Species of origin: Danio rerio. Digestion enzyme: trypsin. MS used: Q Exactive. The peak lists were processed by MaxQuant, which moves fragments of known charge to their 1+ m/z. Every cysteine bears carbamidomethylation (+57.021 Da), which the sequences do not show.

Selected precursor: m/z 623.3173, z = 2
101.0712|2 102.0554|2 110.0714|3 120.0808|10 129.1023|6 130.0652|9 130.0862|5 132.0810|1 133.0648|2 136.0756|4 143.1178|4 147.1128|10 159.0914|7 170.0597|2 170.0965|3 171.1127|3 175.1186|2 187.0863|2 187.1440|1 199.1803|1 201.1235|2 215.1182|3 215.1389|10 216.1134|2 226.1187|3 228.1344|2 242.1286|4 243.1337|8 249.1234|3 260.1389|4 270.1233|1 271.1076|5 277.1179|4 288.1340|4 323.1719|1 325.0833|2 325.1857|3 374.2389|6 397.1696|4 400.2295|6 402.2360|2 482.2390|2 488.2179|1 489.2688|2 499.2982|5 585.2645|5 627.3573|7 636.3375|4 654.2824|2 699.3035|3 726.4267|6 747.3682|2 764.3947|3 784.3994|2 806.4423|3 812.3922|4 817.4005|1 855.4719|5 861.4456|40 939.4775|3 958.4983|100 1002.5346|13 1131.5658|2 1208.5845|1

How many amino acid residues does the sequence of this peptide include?
Residues: 11.

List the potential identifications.
WTPPQFDGGIK
Chance of being right: 99%

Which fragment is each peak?
101.0712 (immonium Q), 120.0808 (immonium F), 129.1023 (y1-H2O), 130.0862 (y1-NH3), 143.1178 (internal GI-CO), 147.1128 (y1), 159.0914 (immonium W), 171.1127 (internal GI), 226.1187 (internal PQ), 228.1344 (internal GGI), 260.1389 (a2), 270.1233 (b2-H2O), 288.1340 (b2), 323.1719 (internal PPQ), 374.2389 (y4), 482.2390 (b4), 489.2688 (y5), 585.2645 (internal PPQFD), 636.3375 (y6), 747.3682 (y7-NH3), 764.3947 (y7), 861.4456 (y8), 958.4983 (y9)

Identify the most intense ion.
m/z 958.4983 = y9; the last 9 residues (PPQFDGGIK), charge 1+.

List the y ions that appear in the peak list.
y1, y4, y5, y6, y7, y8 and y9.

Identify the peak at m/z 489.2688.
m/z 489.2688 is y5: the last 5 residues (DGGIK), charge 1+.